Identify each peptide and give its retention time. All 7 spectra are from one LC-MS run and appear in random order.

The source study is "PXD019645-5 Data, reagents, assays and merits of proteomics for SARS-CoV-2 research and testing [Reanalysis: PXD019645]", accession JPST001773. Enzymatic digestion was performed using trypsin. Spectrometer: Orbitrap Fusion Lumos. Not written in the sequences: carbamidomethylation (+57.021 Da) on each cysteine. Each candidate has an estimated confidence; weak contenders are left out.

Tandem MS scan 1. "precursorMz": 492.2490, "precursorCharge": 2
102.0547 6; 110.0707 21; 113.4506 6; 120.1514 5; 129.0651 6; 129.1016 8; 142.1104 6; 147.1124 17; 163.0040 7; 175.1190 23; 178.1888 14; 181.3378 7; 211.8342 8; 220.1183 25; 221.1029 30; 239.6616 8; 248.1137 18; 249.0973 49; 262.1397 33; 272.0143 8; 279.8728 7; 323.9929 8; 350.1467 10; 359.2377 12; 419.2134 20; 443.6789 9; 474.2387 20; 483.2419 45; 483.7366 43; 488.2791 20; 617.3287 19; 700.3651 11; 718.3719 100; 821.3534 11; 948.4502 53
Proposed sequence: QHTEEAIR (confidence 85%); else QHTEEALR (confidence 10%)
Fragment ions (first sequence):
102.05 imm E
110.07 imm H
175.12 y1+
248.11 b2-H2O+
249.10 b2-NH3+
350.15 b3-NH3+
359.24 y3+
419.21 y7-H2O++
483.24 parent-H2O++
483.74 parent-NH3++
488.28 y4+
617.33 y5+
700.37 y6-H2O+
718.37 y6+
Retention time: 2.7 min

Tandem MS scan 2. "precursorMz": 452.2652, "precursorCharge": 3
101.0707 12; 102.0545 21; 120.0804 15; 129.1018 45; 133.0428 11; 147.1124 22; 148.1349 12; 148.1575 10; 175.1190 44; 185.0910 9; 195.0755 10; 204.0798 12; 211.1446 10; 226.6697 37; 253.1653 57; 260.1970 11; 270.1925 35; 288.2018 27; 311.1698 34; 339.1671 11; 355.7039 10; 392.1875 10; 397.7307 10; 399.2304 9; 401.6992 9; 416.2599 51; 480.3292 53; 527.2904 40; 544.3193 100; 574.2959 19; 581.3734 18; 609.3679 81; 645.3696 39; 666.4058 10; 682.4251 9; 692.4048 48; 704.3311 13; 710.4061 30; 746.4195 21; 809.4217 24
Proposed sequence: IRPLETTQQIR (confidence 99%)
Fragment ions:
101.07 imm Q
102.05 imm E
175.12 y1+
211.14 int PL
253.17 b2-NH3+
270.19 b2+
288.20 y2+
397.73 b7-NH3++
399.23 y3-NH3+
416.26 y3+
480.33 b4+
527.29 y4-NH3+
544.32 y4+
581.37 a5+
609.37 b5+
645.37 y5+
682.43 a6+
692.40 b6-H2O+
710.41 b6+
746.42 y6+
Retention time: 6.1 min

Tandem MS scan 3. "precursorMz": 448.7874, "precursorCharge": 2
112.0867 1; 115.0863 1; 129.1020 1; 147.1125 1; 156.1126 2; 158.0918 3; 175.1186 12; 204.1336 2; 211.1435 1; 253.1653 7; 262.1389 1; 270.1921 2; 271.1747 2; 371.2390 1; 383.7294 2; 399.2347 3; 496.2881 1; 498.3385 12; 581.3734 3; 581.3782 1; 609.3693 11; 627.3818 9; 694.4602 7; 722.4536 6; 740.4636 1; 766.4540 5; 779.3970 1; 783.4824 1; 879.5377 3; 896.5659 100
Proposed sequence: LREPLLR (confidence 90%)
Fragment ions:
112.09 imm R-NH3
158.09 y1-NH3+
175.12 y1+
253.17 b2-NH3+
270.19 b2+
271.17 y2-NH3+
371.24 a3+
383.73 y6-NH3++
399.23 b3+
496.29 b4+
498.34 y4+
581.38 a5+
609.37 b5+
627.38 y5+
694.46 a6+
722.45 b6+
766.45 y6-NH3+
783.48 y6+
896.57 parent+
Retention time: 6.0 min

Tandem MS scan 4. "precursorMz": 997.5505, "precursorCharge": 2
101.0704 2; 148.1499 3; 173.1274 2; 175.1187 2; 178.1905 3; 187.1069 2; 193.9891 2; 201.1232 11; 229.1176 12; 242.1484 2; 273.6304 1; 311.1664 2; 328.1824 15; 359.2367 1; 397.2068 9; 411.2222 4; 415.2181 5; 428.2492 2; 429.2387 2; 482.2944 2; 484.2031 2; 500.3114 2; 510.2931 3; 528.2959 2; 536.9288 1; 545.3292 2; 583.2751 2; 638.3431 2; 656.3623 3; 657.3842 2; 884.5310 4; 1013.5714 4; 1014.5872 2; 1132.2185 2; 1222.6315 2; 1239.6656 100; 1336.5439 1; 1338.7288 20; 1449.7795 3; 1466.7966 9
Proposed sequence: DLVSLQVPEEQVLNAALR (confidence 99%)
Fragment ions:
101.07 imm Q
175.12 y1+
187.11 int VS
201.12 a2+
229.12 b2+
242.15 int LQ
328.18 b3+
359.24 y3+
397.21 b4-H2O+
415.22 b4+
428.25 int VSLQ
484.20 int PEEQ
510.29 b5-H2O+
528.30 b5+
583.28 int PEEQV
638.34 b6-H2O+
656.36 b6+
884.53 y8+
1013.57 y9+
1222.63 y11-NH3+
1239.67 y11+
1338.73 y12+
1449.78 y13-NH3+
1466.80 y13+
Retention time: 16.6 min

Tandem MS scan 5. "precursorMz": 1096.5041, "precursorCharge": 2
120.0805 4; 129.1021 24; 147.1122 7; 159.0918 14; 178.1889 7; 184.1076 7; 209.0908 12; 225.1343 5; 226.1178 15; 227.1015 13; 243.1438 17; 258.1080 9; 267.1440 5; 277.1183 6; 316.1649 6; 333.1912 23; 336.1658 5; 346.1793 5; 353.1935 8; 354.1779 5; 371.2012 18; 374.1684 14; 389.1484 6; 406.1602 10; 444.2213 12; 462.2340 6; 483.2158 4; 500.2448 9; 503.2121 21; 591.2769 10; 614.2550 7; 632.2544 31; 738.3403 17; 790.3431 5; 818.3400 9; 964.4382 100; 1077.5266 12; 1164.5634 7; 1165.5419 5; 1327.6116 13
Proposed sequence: NKQEM(+15.99)AFYSLPEFEEWK (confidence 99%)
Fragment ions:
120.08 imm F
129.10 y1-H2O+
147.11 y1+
159.09 imm W
209.09 int PE-H2O
225.13 b2-H2O+
226.12 b2-NH3+
227.10 int PE
243.14 b2+
258.11 int QE
277.12 int EF
316.16 y2-NH3+
333.19 y2+
353.19 b3-H2O+
354.18 b3-NH3+
371.20 b3+
374.17 int PEF
406.16 int EFE
444.22 y3-H2O+
462.23 y3+
483.22 b4-NH3+
500.24 b4+
503.21 int PEFE
591.28 y4+
632.25 int PEFEE
738.34 y5+
964.44 y7+
1077.53 y8+
1164.56 y9+
1327.61 y10+
Retention time: 13.4 min

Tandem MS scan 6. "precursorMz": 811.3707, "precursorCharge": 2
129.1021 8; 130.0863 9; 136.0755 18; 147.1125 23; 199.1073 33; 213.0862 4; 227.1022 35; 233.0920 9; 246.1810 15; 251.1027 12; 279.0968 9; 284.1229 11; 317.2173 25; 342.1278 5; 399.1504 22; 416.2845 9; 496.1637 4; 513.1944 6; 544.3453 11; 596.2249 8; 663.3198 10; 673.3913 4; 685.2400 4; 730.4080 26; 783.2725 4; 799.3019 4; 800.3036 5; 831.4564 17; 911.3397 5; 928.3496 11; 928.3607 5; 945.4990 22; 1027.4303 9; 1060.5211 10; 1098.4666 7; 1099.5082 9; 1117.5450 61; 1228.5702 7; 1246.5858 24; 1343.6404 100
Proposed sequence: YDPEGDNTGEQVAVK (confidence 99%)
Fragment ions:
129.10 y1-H2O+
130.09 y1-NH3+
136.08 imm Y
147.11 y1+
199.11 int PE-CO
213.09 int DP
227.10 int PE
246.18 y2+
251.10 a2+
279.10 b2+
284.12 int PEG
317.22 y3+
342.13 int DPE
399.15 int DPEG
416.28 y4+
513.19 int PEGDN
544.35 y5+
663.32 y13-H2O++
673.39 y6+
730.41 y7+
831.46 y8+
945.50 y9+
1060.52 y10+
1117.55 y11+
1228.57 y12-H2O+
1246.59 y12+
1343.64 y13+
Retention time: 6.5 min

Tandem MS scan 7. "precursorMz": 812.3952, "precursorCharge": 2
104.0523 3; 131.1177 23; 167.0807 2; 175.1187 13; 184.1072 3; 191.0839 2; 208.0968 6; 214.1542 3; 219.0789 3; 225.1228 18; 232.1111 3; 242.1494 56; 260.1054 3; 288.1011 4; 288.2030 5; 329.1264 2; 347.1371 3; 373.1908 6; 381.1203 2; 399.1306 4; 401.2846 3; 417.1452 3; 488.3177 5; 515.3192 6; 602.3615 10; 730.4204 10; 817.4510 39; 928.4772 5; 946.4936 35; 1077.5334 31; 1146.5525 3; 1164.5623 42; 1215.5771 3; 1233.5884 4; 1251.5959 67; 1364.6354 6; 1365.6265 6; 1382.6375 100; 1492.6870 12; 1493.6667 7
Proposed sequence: IQMSSMESQNSLLR (confidence 99%)
Fragment ions:
104.05 imm M
175.12 y1+
191.08 int MS-CO
214.15 a2+
219.08 int MS
225.12 b2-NH3+
232.11 int QM-CO
242.15 b2+
260.11 int QM
288.20 y2+
329.13 int QMS-H2O
347.14 int QMS
373.19 b3+
401.28 y3+
488.32 y4+
602.36 y5+
730.42 y6+
817.45 y7+
928.48 y8-H2O+
946.49 y8+
1077.53 y9+
1146.55 y10-H2O+
1164.56 y10+
1233.59 y11-H2O+
1251.60 y11+
1364.64 y12-H2O+
1382.64 y12+
1492.69 y13-H2O+
1493.67 y13-NH3+
Retention time: 10.1 min